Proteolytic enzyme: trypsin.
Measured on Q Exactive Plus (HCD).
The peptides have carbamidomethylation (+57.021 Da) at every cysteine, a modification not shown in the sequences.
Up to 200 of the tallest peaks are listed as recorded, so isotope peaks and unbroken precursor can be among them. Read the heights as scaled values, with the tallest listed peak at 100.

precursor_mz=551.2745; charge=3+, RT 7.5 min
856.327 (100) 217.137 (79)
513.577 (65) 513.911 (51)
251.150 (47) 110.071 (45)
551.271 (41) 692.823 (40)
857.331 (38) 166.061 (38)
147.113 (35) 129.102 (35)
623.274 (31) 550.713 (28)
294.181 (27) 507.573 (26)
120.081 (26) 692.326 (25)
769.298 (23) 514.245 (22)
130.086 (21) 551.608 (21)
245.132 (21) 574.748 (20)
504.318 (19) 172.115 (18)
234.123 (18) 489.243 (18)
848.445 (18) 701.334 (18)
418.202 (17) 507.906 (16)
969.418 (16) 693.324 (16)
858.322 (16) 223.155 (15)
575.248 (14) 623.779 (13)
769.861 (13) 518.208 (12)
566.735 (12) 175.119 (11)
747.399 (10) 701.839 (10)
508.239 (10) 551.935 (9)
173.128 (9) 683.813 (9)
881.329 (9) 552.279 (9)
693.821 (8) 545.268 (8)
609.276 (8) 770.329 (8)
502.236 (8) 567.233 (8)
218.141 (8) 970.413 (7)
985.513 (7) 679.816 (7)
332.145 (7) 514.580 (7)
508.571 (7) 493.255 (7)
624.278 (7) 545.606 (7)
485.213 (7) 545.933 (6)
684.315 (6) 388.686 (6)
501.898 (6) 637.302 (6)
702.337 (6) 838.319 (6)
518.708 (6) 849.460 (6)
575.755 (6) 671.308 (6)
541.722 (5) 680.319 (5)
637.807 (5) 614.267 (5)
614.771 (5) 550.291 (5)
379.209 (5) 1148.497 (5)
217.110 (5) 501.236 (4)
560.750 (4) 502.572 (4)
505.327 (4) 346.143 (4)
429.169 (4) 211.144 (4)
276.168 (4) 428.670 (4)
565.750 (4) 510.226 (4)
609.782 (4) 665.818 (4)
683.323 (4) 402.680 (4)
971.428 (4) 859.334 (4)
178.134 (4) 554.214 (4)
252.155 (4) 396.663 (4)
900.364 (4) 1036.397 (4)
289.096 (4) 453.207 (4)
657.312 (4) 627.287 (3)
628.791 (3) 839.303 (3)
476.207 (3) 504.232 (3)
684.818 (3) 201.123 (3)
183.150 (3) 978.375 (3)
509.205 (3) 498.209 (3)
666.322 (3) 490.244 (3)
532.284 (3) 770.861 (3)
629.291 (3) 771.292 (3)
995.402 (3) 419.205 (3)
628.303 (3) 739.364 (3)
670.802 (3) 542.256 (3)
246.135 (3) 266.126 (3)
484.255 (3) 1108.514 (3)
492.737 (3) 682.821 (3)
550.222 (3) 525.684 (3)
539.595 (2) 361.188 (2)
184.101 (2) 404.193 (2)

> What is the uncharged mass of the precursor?
Evaluating 3 × (m/z − 1.00728) gives 1650.802 Da.

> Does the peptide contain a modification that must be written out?
No, none.

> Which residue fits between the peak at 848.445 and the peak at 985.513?
It works out to 137.068, which fits histidine (H) (residue mass 137.059).

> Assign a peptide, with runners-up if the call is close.
IHQCQHTNEPLFK
ID confidence: 99%

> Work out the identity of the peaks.
y12^3 (513.577); y12^3 13C (513.911); b2 (251.150); immonium H (110.071); p^3 (551.271); y11-NH3^2 (692.823); y1 (147.113); y1-H2O (129.102); b10^2 (623.274); y2 (294.181); immonium F (120.081); y11-H2O^2 (692.326); y12^3 13C2 (514.245); y1-NH3 (130.086); p^3 13C (551.608); b9^2 (574.748); y4 (504.318); y7 (848.445); y11^2 (701.334); y11-NH3^2 13C (693.324); a2 (223.155); b9^2 13C (575.248); b10^2 13C (623.779); y12^2 (769.861); y6 (747.399); y11^2 13C (701.839); y11-NH3^2 13C2 (693.821); p-H2O^3 (545.268); y8 (985.513); b11^2 (679.816); y12^3 13C3 (514.580); y8^2 (493.255); b10^2 13C2 (624.278); p-H2O^3 13C (545.606); y10^2 (637.302); y11^2 13C2 (702.337); b11-NH3^2 (671.308); b11^2 13C (680.319); y10^2 13C (637.807); b10-H2O^2 (614.267); b10-H2O^2 13C (614.771); b3 (379.209); b9 (1148.497); y2-H2O (276.168); b9-H2O^2 (565.750); b8^2 (510.226); b6^2 (402.680); HQCQ internal (554.214); b2 13C (252.155); b7^2 (453.207); y10-NH3^2 (628.791); y10-NH3^2 13C (629.291); y10-H2O^2 (628.303); b11-H2O^2 (670.802); y8-H2O^2 (484.255)